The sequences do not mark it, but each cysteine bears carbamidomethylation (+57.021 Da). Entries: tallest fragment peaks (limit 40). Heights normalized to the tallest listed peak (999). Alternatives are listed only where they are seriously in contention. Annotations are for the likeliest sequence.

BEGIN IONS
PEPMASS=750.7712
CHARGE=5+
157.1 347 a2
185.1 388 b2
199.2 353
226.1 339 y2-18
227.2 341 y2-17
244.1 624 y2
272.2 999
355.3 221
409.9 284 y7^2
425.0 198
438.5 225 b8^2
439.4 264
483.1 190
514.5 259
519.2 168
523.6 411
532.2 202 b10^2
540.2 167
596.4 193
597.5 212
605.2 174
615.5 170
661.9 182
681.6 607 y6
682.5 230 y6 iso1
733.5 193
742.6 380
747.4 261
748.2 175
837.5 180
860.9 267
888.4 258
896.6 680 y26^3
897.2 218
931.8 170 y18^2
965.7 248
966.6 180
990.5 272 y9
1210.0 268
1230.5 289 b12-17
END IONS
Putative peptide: SPQNSHSHSTPSSSVRPN[+0.9840]SPSPTALAFGDHPIVQPK (very low, 35%); SPQNSHSHSTPSSSVRPNSPSPTALAFGDHPIVQ[+0.9840]PK (very low, 20%); SPQN[+0.9840]SHSHSTPSSSVRPNSPSPTALAFGDHPIVQPK (very low, 15%)
The site of the modification is ambiguous.
Precursor neutral mass: 3748.820 Da

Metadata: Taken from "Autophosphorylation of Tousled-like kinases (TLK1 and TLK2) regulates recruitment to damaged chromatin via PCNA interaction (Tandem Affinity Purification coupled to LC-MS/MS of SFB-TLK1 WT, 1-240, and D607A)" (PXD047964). Sampled organism(s): Homo sapiens. The study asks how Tousled-like kinases TLK1 and TLK2 are recruited to damaged chromatin and how autophosphorylation regulates this. Tandem affinity purification of SFB-tagged TLK1 wild type, an N-terminal fragment (1-240) and a catalytically inactive mutant (D607A) from transiently transfected HEK293T cells was followed by LC-MS/MS to compare interactors, in technical duplicates. Recorded for this sample: strain: HEK293T; material: cells; treatment: tandem affinity purification with SFB-TLK1 bait; extract: streptavidin and S-protein affinity purified complexes. enzyme=trypsin. Spectrometer: Orbitrap Fusion Lumos. Low-resolution MS/MS; allow 0.5 m/z on fragment masses.